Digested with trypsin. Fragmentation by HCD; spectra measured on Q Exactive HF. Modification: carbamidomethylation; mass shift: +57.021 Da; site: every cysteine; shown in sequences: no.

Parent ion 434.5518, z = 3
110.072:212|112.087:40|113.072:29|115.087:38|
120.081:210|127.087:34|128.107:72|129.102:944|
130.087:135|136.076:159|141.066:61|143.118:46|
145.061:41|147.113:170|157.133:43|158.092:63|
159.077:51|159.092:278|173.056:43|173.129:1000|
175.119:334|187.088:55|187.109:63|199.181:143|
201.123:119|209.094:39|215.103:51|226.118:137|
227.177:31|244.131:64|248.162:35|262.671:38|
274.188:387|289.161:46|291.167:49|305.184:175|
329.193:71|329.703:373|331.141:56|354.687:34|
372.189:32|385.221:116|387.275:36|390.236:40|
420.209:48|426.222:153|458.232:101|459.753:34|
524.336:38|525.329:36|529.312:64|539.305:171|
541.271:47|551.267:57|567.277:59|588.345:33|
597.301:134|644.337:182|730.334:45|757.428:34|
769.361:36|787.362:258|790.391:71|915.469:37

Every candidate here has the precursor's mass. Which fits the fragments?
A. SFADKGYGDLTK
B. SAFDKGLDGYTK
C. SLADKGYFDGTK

Candidate C. Matched ions (b and y): 3 for A, 3 for B and 10 for C.

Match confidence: very high
Identified fragments: 173.129 (a2), 129.102 (y1-H2O), 787.362 (y7), 120.081 (imm F), 305.184 (y3), 147.113 (y1), 136.076 (imm Y), 130.087 (y1-NH3), 201.123 (b2), 458.232 (y8^2+), 567.277 (y5), 551.267 (y10^2+), 420.209 (y4), 730.334 (y6), 248.162 (y2), 372.189 (internal ADKG)